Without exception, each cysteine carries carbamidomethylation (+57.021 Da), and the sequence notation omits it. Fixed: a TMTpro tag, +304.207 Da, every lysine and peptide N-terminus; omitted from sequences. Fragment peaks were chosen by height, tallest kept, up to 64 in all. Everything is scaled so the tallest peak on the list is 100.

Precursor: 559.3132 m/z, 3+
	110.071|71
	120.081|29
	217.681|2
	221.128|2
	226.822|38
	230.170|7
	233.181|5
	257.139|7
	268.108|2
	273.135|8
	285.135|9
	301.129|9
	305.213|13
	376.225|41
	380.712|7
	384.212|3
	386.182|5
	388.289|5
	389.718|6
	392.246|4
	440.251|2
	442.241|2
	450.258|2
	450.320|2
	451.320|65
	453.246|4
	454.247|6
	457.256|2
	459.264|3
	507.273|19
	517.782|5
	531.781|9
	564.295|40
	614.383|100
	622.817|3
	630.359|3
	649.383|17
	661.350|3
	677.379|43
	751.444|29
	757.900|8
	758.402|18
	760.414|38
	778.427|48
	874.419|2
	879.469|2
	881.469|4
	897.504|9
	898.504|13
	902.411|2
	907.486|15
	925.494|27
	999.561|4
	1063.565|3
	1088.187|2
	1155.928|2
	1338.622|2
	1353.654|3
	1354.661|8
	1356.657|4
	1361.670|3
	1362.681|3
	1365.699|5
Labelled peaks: 451.320 y1 +K, 614.383 y2 +Y, 751.444 y3 +H, 376.225 y3++, 898.504 y4 +F, 999.561 y5 +T, 392.246 b1 +S, 507.273 b2 +D, 564.295 b3 +G, 677.379 b4 +L, 778.427 b5 +T, 925.494 b6 +F, 531.781 b7++ +H, 760.414 b5-H2O, 907.486 b6-H2O, 649.383 a4, 897.504 a6, 257.139 internal FH-CO, 273.135 internal HY-CO, 285.135 internal FH, 301.129 internal HY, 386.182 internal TFH, 110.071 H immonium, 120.081 F immonium, 305.213 tag ion
Peptide: SDGLTFHYK - secure
Modified residues: only the fixed ones | Molecular formula: C65[13C]14H120N14[15N]4O21 | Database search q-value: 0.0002 | Precursor neutral mass: 1674.918 Da

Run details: The digest was prepared with trypsin. Acquisition instrument: Orbitrap Fusion Lumos.